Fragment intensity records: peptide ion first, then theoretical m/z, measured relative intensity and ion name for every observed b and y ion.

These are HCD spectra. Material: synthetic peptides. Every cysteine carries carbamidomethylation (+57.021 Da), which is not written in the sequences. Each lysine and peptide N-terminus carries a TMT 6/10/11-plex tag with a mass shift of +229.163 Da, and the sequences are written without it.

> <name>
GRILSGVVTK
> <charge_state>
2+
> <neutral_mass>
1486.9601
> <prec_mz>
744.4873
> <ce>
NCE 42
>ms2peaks
287.19[18] (b1+)
376.28[100] (y1+)
407.26[3] (b6++)
443.29[75] (b2+)
456.80[7] (b7++)
477.32[78] (y2+)
506.33[4] (b8++)
556.38[13] (b3+)
556.85[2] (b9++)
576.39[43] (y3+)
601.40[4] (y9++)
669.46[11] (b4+)
675.46[9] (y4+)
732.48[21] (y5+)
756.49[5] (b5+)
813.51[12] (b6+)
819.51[30] (y6+)
912.58[16] (b7+)
932.60[20] (y7+)
1011.65[12] (b8+)
1045.68[14] (y8+)
1112.70[11] (b9+)

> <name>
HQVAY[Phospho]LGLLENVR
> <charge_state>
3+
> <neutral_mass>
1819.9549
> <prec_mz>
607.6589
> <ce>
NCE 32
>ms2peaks
175.12[9] (y1+)
248.15[18] (b2++)
297.68[24] (b3++)
315.68[3] (y5++)
333.20[38] (b4++)
367.23[10] (b1+)
388.23[9] (y3+)
454.72[100] (b5++)
495.29[20] (b2+)
511.26[6] (b6++)
517.27[23] (y4+)
539.77[23] (b7++)
594.36[14] (b3+)
630.36[35] (y5+)
665.39[12] (b4+)
717.37[9] (b10++)
743.44[13] (y6+)
800.46[57] (y7+)
908.42[9] (b5+)
913.55[16] (y8+)
1078.53[5] (b7+)
1156.58[6] (y9+)
1191.61[2] (b8+)
1227.61[3] (y10+)

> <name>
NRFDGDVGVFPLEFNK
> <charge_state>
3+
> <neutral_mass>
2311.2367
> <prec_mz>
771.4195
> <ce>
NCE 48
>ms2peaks
250.66[8] (b2++)
324.19[2] (b3++)
344.21[11] (b1+)
376.28[40] (y1+)
381.71[35] (b4++)
410.22[5] (b5++)
467.73[100] (b6++)
490.32[29] (y2+)
500.31[7] (b2+)
517.27[7] (b7++)
545.78[32] (b8++)
595.31[5] (b9++)
637.39[23] (y3+)
647.38[2] (b3+)
762.41[17] (b4+)
766.43[14] (y4+)
819.43[4] (b5+)
879.51[5] (y5+)
934.46[23] (b6+)
976.57[4] (y6+)
1033.53[2] (b7+)
1090.55[12] (b8+)
1189.62[1] (b9+)

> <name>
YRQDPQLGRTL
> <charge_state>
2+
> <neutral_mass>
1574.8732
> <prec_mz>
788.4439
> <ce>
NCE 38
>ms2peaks
233.15[2] (y2+)
393.23[3] (b1+)
446.27[2] (y4+)
509.27[2] (b6++)
549.33[5] (b2+)
559.36[2] (y5+)
565.81[1] (b7++)
594.32[1] (b8++)
672.37[7] (b9++)
677.39[2] (b3+)
722.90[2] (b10++)
784.47[100] (y7+)
792.42[87] (b4+)
1017.53[1] (b6+)
1027.55[1] (y9+)

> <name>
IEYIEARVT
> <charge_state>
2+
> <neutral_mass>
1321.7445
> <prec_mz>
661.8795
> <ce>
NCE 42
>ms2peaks
120.07[4] (y1+)
219.13[6] (y2+)
343.25[29] (b1+)
375.24[5] (y3+)
446.27[56] (y4+)
472.30[64] (b2+)
552.82[30] (b7++)
575.31[6] (y5+)
602.35[2] (b8++)
635.36[100] (b3+)
688.40[6] (y6+)
748.44[52] (b4+)
851.46[20] (y7+)
877.49[59] (b5+)
948.52[19] (b6+)
980.50[20] (y8+)
1104.63[8] (b7+)

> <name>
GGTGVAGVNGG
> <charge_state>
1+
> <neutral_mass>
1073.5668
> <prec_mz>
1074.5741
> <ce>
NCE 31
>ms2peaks
247.10[4] (y3+)
287.19[9] (b1+)
344.21[8] (b2+)
445.26[22] (b3+)
502.28[43] (b4+)
601.35[100] (b5+)
672.39[87] (b6+)
729.41[85] (b7+)
788.39[5] (y10+)
828.48[72] (b8+)
942.52[53] (b9+)
999.54[11] (b10+)

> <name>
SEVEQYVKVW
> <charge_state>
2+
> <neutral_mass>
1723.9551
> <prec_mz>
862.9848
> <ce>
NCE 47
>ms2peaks
205.10[1] (y1+)
317.20[31] (b1+)
446.24[100] (b2+)
545.31[38] (b3+)
661.42[8] (y3+)
674.36[65] (b4+)
711.41[2] (b8++)
760.49[3] (y4+)
802.41[57] (b5+)
923.56[1] (y5+)
965.48[18] (b6+)
1064.55[5] (b7+)

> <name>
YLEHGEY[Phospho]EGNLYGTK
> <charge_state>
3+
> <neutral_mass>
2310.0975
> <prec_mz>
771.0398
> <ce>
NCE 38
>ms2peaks
376.28[48] (y1+)
386.71[22] (b4++)
393.23[17] (b1+)
415.22[32] (b5++)
477.32[21] (y2+)
479.75[54] (b6++)
506.32[14] (b2+)
534.34[100] (y3+)
601.26[49] (b7++)
635.36[52] (b3+)
665.78[31] (b8++)
694.29[33] (b9++)
697.41[79] (y4+)
751.31[51] (b10++)
772.42[30] (b4+)
807.86[5] (b11++)
810.49[15] (y5+)
829.44[7] (b5+)
924.54[6] (y6+)
958.48[12] (b6+)
981.56[8] (y7+)
1110.60[3] (y8+)

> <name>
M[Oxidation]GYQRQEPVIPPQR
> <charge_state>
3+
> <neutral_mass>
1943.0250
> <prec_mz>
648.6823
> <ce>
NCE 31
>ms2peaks
175.12[48] (y1+)
249.15[7] (y4++)
377.21[4] (b1+)
400.23[4] (y3+)
403.75[8] (y7++)
434.23[1] (b2+)
441.23[17] (b5++)
497.28[40] (y4+)
505.26[4] (b6++)
569.78[62] (b7++)
597.29[7] (b3+)
610.37[16] (y5+)
667.84[23] (b9++)
674.38[5] (y11++)
709.44[4] (y6+)
724.38[58] (b10++)
755.91[3] (y12++)
772.91[3] (b11++)
784.42[30] (y13++)
806.49[100] (y7+)
885.46[17] (b13++)
935.53[10] (y8+)
1063.59[14] (y9+)
1138.55[2] (b7+)
1447.76[5] (b10+)

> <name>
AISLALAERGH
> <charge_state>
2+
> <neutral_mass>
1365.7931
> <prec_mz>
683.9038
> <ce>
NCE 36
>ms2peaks
156.08[100] (y1+)
213.10[11] (y2+)
301.21[34] (b1+)
369.20[9] (y3+)
414.29[22] (b2+)
501.32[15] (b3+)
569.28[5] (y5+)
577.86[22] (b9++)
606.37[6] (b10++)
614.41[12] (b4+)
685.44[29] (b5+)
753.40[8] (y7+)
798.53[18] (b6+)
866.48[6] (y8+)
869.57[8] (b7+)
953.52[20] (y9+)
998.61[9] (b8+)
1066.60[14] (y10+)

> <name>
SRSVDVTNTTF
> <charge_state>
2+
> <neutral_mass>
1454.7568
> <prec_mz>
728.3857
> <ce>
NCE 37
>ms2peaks
166.09[17] (y1+)
267.13[21] (y2+)
317.20[2] (b1+)
387.72[100] (b5++)
437.25[9] (b6++)
473.30[4] (b2+)
487.78[20] (b7++)
544.80[75] (b8++)
560.34[2] (b3+)
595.32[32] (b9++)
645.85[13] (b10++)
659.40[3] (b4+)
774.43[63] (b5+)
873.50[14] (b6+)
974.55[15] (b7+)
1088.59[30] (b8+)
1189.64[5] (b9+)

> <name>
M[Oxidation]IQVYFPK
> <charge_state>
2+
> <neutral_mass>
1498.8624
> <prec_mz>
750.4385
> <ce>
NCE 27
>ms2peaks
376.28[22] (y1+)
377.21[25] (b1+)
473.33[100] (y2+)
490.29[17] (b2+)
618.35[16] (b3+)
620.40[27] (y3+)
717.42[27] (b4+)
783.46[37] (y4+)
880.48[17] (b5+)
882.53[13] (y5+)
1010.59[16] (y6+)
1027.55[21] (b6+)
1123.67[16] (y7+)

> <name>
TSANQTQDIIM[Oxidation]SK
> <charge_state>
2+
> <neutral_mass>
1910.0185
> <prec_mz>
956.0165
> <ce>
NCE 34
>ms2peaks
331.22[47] (b1+)
376.28[57] (y1+)
418.25[33] (b2+)
463.31[73] (y2+)
489.29[46] (b3+)
603.33[43] (b4+)
610.34[29] (y3+)
723.43[17] (y4+)
731.39[54] (b5+)
832.44[33] (b6+)
836.51[26] (y5+)
951.54[11] (y6+)
960.49[21] (b7+)
1075.52[100] (b8+)
1180.64[10] (y8+)
1188.61[39] (b9+)
1301.69[33] (b10+)